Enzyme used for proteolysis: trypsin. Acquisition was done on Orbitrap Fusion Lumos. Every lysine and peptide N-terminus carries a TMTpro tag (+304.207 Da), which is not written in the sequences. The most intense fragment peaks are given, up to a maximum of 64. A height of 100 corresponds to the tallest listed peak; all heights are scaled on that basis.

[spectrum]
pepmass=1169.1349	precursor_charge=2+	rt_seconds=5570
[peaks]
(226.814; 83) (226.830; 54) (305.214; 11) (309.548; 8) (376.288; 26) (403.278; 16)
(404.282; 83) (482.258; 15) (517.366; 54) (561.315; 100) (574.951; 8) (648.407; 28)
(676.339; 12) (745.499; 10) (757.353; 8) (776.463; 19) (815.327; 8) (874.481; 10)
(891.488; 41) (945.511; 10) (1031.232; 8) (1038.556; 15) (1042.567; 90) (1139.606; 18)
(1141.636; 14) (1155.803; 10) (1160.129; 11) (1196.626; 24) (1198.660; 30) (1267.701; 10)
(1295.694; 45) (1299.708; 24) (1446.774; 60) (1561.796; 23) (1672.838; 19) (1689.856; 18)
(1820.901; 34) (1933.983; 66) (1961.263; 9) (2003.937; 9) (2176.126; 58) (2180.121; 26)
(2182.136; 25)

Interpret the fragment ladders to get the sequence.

Since the precursor at m/z 1169.1349 has charge 2+, its neutral mass is 2336.255 Da.

The y ions, taken from the C-terminus, build up from water plus a proton (19.018):
y 561.315: +542.297 = an open gap
y 676.339: +115.024 = D
y 874.481: +198.142 = a mass that would fit V + V
y 945.511: +71.030 = A
y 1042.567: +97.056 = P
y 1141.636: +99.069 = V
y 1198.660: +57.024 = G
y 1299.708: +101.048 = T
y 1446.774: +147.066 = F
y 1561.796: +115.022 = D
y 1689.856: +128.060 = Q
y 1820.901: +131.045 = M
y 1933.983: +113.082 = L/I
Difference between MH+ and the last y ion: 403.28 = V with the terminal +304.21

b series (read from the N-terminus; start 1.007, a proton):
b1 404.282: +403.275 = V with the terminal +304.21
b2 517.366: +113.084 = L/I
b3 648.407: +131.041 = M
b4 776.463: +128.056 = Q
b5 891.488: +115.025 = D
b6 1038.556: +147.068 = F
b7 1139.606: +101.050 = T
b8 1196.626: +57.020 = G
b9 1295.694: +99.068 = V

Combined: VLMQDFTGVPA(198.142 Da)D(542.297 Da). These steps give only the mass of each gap. I and L are not distinguished.

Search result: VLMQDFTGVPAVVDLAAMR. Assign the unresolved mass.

- VV: calculated 198.137, observed 198.142
- LAAMR: calculated 542.300, observed 542.297
Peptide mass: 2336.256 Da (calculated).

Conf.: secure
Ion assignments: 305.214: intact tag | 376.288: a1 | 404.282: b1 | 482.258: int(PAVVD) | 517.366: b2 | 561.315: y5 | 648.407: b3 | 676.339: y6 | 776.463: b4 | 874.481: y8 | 891.488: b5 | 945.511: y9 | 1038.556: b6 | 1042.567: y10 | 1139.606: b7 | 1141.636: y11 | 1160.129: precursor-H2O(2+) | 1196.626: b8 | 1198.660: y12 | 1267.701: a9 | 1295.694: b9 | 1299.708: y13 | 1446.774: y14 | 1561.796: y15 | 1672.838: y16-NH3 | 1689.856: y16 | 1820.901: y17 | 1933.983: y18